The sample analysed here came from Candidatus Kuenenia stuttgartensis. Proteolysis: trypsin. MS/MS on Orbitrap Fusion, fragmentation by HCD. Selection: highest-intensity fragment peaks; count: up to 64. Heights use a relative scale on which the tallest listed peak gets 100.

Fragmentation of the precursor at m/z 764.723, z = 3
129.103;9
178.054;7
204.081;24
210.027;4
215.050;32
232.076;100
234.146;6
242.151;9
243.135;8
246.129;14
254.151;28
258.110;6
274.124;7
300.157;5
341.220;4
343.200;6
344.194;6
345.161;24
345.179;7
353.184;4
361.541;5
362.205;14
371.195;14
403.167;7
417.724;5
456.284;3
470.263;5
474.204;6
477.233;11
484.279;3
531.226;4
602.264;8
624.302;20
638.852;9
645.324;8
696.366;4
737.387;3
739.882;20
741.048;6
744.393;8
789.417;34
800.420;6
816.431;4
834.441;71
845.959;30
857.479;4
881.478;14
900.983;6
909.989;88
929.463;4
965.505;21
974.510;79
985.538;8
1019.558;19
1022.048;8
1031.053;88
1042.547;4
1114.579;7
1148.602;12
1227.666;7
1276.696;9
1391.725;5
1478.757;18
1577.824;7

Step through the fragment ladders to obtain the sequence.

Precursor m/z 764.723 at 3+ works out to 2291.147 Da neutral mass.

y series (read from the C-terminus; start 19.018, water plus a proton):
y2 234.146: +215.128 = maybe K + S; order not shown
y3 362.205: +128.059 = Q
y4 477.233: +115.028 = D
y5 624.302: +147.069 = F
y6 737.387: +113.085 = L/I
y7 834.441: +97.054 = P
y9 1019.558: +185.117 = maybe G + K; order not shown
y10 1148.602: +129.044 = E
y11 1276.696: +128.094 = K
y12 1391.725: +115.029 = D
y13 1478.757: +87.032 = S
y14 1577.824: +99.067 = V
MH+ exceeds the last y ion by 714.33, corresponding to residues left unassigned

Reading from the N-terminal end, the b series starts at a proton (1.007):
b2 232.076: +231.069 = maybe A + C(+57.02); order not shown
b3 345.161: +113.085 = L/I
b4 474.204: +129.043 = E
b5 531.226: +57.022 = G
b6 602.264: +71.038 = A

From b 602.264, y 1577.824 and the neutral mass: 113.07 = L/I

Partial sequence: (231.069 Da)LEGALVSDKE(185.117 Da)PLFDQ(215.128 Da). Leu and Ile weigh the same, so both are written L.

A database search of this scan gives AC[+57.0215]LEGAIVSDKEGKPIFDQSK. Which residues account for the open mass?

- AC[+57.0215]: calculated 231.068, observed 231.069
- GK: calculated 185.116, observed 185.117
- SK: calculated 215.127, observed 215.128
The peptide's calculated mass is 2291.147 Da.

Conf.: 99%
What each peak is:
m/z 129.103: y1-H2O
m/z 204.081: a2
m/z 232.076: b2
m/z 234.146: y2
m/z 242.151: int. GAI
m/z 243.135: int. LE
m/z 246.129: int. C[+57.0215]L-CO
m/z 258.110: int. EGA
m/z 274.124: int. C[+57.0215]L
m/z 300.157: int. LEG
m/z 341.220: int. GAIV
m/z 344.194: y3-H2O
m/z 345.161: b3
m/z 345.179: y3-NH3
m/z 362.205: y3
m/z 371.195: int. LEGA
m/z 403.167: int. C[+57.0215]LE
m/z 417.724: y7 2+
m/z 474.204: b4
m/z 477.233: y4
m/z 531.226: b5
m/z 602.264: b6
m/z 624.302: y5
m/z 638.852: y11 2+
m/z 696.366: y12 2+
m/z 737.387: y6
m/z 739.882: y13 2+
m/z 741.048: y20 3+
m/z 789.417: y14 2+
m/z 816.431: y7-H2O
m/z 834.441: y7
m/z 845.959: y15 2+
m/z 881.478: y16 2+
m/z 900.983: y17-H2O 2+
m/z 909.989: y17 2+
m/z 965.505: y18-H2O 2+
m/z 974.510: y18 2+
m/z 1019.558: y9
m/z 1022.048: y19-H2O 2+
m/z 1031.053: y19 2+
m/z 1148.602: y10
m/z 1276.696: y11
m/z 1391.725: y12
m/z 1478.757: y13
m/z 1577.824: y14